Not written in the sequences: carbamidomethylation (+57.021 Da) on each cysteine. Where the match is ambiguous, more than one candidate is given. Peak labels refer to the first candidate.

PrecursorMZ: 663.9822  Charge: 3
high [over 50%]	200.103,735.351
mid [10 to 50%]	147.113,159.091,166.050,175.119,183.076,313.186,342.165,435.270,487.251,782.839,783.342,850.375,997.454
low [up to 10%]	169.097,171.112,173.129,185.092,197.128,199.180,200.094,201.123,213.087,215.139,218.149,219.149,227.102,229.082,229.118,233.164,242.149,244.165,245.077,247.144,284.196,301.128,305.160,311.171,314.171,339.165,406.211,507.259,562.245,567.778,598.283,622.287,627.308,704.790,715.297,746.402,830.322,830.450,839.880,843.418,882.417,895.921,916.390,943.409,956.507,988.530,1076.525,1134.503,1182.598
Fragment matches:
ion	m/z
y1 +K	147.113
y3 +CV	406.211
y4 +T	507.259
y6 +PM	735.351
y7 +D	850.375
y8 +F	997.454
y9 +H	1134.503
y11²⁺ +NC	704.790
y13²⁺ +GV	782.839
y15²⁺ +II	895.921
b2 +AQ	200.103
b3 +I	313.186
b2-NH3	183.076
int(IG)	171.112
int(DP-CO)	185.092
int(DP)	213.087
int(QI)	242.149
int(IIG)	284.196
y13²⁺ 13C	783.342
Putative peptide: AQIIGVNCHFDPMTCVK - 99%
Molecular formula: C85H136N24O25S3; Mass error: -1.1 ppm; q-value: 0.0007; Cleavage: one end was not made by the enzyme; Order not fixed by the main ion series: A1-Q2, G5-V6, N7-C8, P12-M13, C15-V16

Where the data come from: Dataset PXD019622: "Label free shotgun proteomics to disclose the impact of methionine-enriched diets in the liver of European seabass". This one is from Dicentrarchus labrax. European seabass juveniles were fed plant-based diets with four dietary methionine levels (0.77%, 1%, 1.36% and 1.66% w/w; 1% is the reference diet) for 85 days in triplicate tanks. Liver proteomes of three fish per tank (nine per diet) were compared by label-free shotgun proteomics to assess the hepatic response to methionine supplementation. Sample conditions: material: liver; time: 85 days of feeding. The peptides result from digestion with trypsin. Acquisition was done on Q Exactive.